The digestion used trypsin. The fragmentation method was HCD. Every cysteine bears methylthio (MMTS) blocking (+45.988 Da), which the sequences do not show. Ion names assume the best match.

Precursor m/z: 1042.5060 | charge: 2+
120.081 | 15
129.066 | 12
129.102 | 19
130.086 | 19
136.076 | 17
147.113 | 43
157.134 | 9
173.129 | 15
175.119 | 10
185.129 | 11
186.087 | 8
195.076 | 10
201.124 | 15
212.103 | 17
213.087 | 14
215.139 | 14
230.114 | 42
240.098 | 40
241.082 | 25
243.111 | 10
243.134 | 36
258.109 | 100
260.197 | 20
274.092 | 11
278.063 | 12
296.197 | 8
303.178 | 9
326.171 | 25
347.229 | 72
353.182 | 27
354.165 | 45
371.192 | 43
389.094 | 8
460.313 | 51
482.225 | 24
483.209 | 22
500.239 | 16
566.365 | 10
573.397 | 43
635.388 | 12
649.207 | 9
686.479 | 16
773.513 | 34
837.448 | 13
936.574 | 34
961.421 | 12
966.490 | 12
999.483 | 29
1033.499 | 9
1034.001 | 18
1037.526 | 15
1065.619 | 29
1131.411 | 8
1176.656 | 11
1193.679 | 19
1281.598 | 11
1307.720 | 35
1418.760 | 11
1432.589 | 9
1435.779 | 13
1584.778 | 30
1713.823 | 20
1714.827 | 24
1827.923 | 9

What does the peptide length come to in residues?
The peptide is 17 residues long.

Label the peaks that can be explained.
y1 147.113 | y2 260.197 | y3 347.229 | y4 460.313 | y5 573.397 | y6 686.479 | y7 773.513 | y8 936.574 | y9 1065.619 | y10 1193.679 | y11 1307.720 | y12 1435.779 | y13 1584.778 | y14 1713.823 | b2 258.109 | b3 371.192 | b4 500.239 | y1-18 129.102 | y1-17 130.086 | y10-17 1176.656 | y12-17 1418.760 | b2-18 240.098 | b2-17 241.082 | b3-18 353.182 | b3-17 354.165 | b4-18 482.225 | b4-17 483.209 | b9-17 1131.411 | a2 230.114 | parent-18^2 1033.499 | parent-17^2 1034.001 | int. SL-28 173.129 | int. SL 201.124 | int. EI-28 215.139 | int. QN 243.111 | int. EI 243.134 | int. CQ 278.063 | imm. Y 136.076 | y14 iso1 1714.827

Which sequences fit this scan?
QEIECQNQEYSLLLSIK
Probability: 99%

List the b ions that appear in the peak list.
b2, b3 and b4.

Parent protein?
Keratin, type I cytoskeletal 9 (KRT9, P35527, Homo sapiens), residues 428 to 444.